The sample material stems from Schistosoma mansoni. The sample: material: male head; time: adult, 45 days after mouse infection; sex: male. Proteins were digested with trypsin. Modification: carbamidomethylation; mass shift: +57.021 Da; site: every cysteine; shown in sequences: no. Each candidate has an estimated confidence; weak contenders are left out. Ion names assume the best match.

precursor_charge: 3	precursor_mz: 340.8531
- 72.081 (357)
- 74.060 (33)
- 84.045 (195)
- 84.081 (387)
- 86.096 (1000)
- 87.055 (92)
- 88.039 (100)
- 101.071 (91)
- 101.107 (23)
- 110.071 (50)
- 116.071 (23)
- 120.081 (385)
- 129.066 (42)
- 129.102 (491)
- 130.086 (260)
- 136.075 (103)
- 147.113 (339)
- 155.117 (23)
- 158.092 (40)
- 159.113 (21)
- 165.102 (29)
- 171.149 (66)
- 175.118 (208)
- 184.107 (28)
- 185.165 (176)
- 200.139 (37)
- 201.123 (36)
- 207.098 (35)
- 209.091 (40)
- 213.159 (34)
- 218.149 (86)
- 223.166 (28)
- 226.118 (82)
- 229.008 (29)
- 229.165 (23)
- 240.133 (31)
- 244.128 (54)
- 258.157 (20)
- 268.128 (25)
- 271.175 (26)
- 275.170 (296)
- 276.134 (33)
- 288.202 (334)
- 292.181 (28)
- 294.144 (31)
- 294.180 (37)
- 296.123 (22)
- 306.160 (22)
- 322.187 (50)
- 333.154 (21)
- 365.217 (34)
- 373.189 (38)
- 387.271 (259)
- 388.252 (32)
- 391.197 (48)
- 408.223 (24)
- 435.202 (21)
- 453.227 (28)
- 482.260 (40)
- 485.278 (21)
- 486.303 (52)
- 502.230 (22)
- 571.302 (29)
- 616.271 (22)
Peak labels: y1 147.113; y1^2+ 74.060; y2 218.149; y3 275.170; y4 388.252; b2 244.128; b3 391.197; y1-H2O 129.102; y1-NH3 130.086; y2-H2O 200.139; y2-NH3 201.123; b2-H2O 226.118; b3-H2O 373.189; b4-NH3 502.230; b5-NH3 616.271; a1 88.039; internal GA 129.066; internal FQ 276.134; immonium Q-NH3 84.045; immonium K-NH3 84.081; immonium L/I 86.096; immonium N 87.055; immonium Q 101.071; immonium K 101.107; immonium F 120.081
Best candidate: DKFQNIGAK
How sure: almost certain
Mods: none | Matched intensity: 63% | Backbone bonds with an ion: 6 of 8 | Observed mass: 1019.537 Da